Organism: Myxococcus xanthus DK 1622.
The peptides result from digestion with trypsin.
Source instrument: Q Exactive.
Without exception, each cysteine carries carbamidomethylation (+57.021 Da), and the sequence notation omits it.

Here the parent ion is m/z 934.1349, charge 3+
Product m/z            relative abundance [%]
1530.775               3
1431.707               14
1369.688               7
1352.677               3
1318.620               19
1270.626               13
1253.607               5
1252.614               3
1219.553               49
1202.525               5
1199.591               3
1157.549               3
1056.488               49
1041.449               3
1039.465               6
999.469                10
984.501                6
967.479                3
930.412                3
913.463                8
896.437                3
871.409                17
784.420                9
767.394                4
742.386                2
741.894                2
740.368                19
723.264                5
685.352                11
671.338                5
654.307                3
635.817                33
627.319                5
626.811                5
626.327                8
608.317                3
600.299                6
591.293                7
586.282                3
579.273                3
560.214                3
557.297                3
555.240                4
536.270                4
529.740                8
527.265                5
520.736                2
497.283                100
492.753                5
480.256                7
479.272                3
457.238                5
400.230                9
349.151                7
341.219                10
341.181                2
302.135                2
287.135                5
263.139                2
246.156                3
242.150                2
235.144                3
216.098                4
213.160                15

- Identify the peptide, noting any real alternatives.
  VIQTDNLEASQAVLVYGQMNEPPGAR - high, 99%

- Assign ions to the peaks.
  246.156  y2 +AR
400.230  y4 +PG
497.283  y5 +P
626.327  y6 +E
740.368  y7 +N
871.409  y8 +M
999.469  y9 +Q
1056.488  y10 +G
1219.553  y11 +Y
1318.620  y12 +V
1431.707  y13 +L
1530.775  y14 +V
213.160  b2 +VI
341.219  b3 +Q
557.297  b5 +TD
671.338  b6 +N
784.420  b7 +L
913.463  b8 +E
984.501  b9 +A
1199.591  b11 +SQ
1270.626  b12 +A
1369.688  b13 +V
480.256  y5-NH3
608.317  y6-H2O
1039.465  y10-NH3
1202.525  y11-NH3
654.307  b6-NH3
767.394  b7-NH3
896.437  b8-NH3
967.479  b9-NH3
1252.614  b12-H2O
1253.607  b12-NH3
1352.677  b13-NH3
216.098  int. SQ
235.144  int. VY-CO
242.150  int. IQ
263.139  int. VY
287.135  int. ASQ
349.151  int. YGQ